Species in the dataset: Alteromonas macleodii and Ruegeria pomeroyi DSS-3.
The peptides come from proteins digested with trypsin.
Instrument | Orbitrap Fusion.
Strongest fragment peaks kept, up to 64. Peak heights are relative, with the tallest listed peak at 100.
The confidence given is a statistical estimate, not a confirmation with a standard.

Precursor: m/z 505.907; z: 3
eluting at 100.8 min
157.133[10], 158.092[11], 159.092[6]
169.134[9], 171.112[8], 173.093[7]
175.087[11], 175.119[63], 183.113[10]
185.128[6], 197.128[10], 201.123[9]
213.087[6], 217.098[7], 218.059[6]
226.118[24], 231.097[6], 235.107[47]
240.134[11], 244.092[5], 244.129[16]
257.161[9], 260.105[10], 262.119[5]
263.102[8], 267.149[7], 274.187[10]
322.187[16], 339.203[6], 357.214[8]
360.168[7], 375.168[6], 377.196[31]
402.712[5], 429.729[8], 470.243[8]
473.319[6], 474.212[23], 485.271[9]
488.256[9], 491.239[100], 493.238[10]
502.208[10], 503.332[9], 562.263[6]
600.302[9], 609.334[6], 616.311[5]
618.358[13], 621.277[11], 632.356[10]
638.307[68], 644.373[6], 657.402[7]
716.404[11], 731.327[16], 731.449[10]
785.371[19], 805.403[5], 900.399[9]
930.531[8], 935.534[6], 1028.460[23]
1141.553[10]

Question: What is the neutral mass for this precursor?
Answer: 1514.699 Da, found by subtracting 1.00728 from the m/z and multiplying the difference by 3.

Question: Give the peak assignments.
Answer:
y1 +R	175.12
y2 +V	274.19
y3 +C	377.20
y4 +N	491.24
y5 +F	638.31
y6 +F	785.37
y7 +D	900.40
y9 +GA	1028.46
y10 +I	1141.55
b3 +MDK	375.17
b4 +I	488.26
b6 +GA	616.31
y1-NH3	158.09
y2-NH3	257.16
y3-NH3	360.17
y4-NH3	474.21
y5-NH3	621.28
b4-H2O	470.24
int. IG	171.11
int. NC	218.06
int. DF-CO	235.11
int. GAD	244.09
int. DK	244.13
int. FN	262.12
int. DF	263.10
int. DKI	357.21

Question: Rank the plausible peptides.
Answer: MDKIGADFFNCVR, near certain

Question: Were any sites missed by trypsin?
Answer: 1, on the C-terminal side of K3.

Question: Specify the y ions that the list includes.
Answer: y1, y2, y3, y4, y5, y6, y7, y9 and y10.

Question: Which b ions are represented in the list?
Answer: b3, b4 and b6.